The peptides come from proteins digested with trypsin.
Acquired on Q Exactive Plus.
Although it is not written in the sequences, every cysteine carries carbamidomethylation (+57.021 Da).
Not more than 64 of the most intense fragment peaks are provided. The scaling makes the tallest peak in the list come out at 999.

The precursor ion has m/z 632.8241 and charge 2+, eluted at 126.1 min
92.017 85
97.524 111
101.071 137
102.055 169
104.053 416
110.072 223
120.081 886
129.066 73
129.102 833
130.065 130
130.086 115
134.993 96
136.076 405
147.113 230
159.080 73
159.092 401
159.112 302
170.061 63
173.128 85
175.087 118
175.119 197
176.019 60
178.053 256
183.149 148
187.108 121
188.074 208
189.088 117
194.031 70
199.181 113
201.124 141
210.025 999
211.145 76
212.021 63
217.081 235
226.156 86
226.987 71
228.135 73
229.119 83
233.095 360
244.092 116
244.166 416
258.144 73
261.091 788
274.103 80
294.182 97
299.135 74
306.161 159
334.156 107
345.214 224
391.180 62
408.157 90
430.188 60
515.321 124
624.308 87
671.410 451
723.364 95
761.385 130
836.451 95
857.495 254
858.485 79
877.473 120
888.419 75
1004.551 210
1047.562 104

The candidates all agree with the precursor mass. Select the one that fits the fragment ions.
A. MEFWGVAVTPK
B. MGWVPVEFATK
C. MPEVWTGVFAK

Answer: A
Ion types: b and y; matched: 9 for A, 1 for B and 1 for C.

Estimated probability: 0.99
Peak annotations: immonium E = 102.06; immonium M = 104.05; immonium F = 120.08; y1-H2O = 129.10; y1-NH3 = 130.09; y1 = 147.11; immonium W = 159.09; int(VT-CO) = 173.13; int(VT) = 201.12; y2-H2O = 226.16; int(GVA) = 228.14; a2 = 233.10; y2 = 244.17; b2 = 261.09; int(FW-CO) = 306.16; int(FW) = 334.16; y3 = 345.21; int(FWG) = 391.18; b3 = 408.16; y5 = 515.32; parent-NH3^2+ = 624.31; y7 = 671.41; y8 = 857.50; y9 = 1004.55